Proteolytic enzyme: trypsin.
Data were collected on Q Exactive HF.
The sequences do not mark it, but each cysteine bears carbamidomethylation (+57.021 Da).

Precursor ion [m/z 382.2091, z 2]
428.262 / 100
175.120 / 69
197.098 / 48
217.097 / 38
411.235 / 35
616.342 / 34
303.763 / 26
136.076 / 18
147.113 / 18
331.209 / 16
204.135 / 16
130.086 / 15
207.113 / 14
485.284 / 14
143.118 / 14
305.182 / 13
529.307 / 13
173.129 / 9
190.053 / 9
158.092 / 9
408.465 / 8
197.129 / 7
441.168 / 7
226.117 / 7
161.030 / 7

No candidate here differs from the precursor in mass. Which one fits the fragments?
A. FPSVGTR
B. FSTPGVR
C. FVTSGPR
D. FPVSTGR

Result: B, FSTPGVR.

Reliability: 99%
Fragment annotation:
m/z 158.09: y1-NH3
m/z 175.12: y1
m/z 207.11: a2
m/z 217.10: b2-H2O
m/z 331.21: y3
m/z 411.24: y4-NH3
m/z 428.26: y4
m/z 529.31: y5
m/z 616.34: y6